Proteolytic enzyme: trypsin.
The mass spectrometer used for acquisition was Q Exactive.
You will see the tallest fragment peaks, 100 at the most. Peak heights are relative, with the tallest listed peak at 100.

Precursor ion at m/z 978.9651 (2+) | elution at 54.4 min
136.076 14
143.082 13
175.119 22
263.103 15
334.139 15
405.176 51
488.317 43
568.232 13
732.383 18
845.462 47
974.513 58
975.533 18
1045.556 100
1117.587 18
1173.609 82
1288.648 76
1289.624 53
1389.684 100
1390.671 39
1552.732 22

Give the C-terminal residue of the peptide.
R, arginine.

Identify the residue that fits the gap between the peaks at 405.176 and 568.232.
The observed gap, 163.056, agrees with the residue mass of tyrosine (Y), 163.063.

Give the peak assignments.
136.076: immonium Y, 143.082: b2+, 175.119: y1+, 263.103: int. FD, 334.139: int. AFD, 405.176: b4+, 488.317: y4+, 568.232: b5+, 732.383: y6+, 845.462: y7+, 974.513: y8+, 1045.556: y9+, 1173.609: y11+, 1288.648: y12+, 1389.684: y13+, 1552.732: y14+

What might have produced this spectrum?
{"AAFDYTDGAAELEDSLLR": "99%"}

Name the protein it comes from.
L-lactate dehydrogenase (RAM_10735, A0A9R0NU08), residues 50 to 67.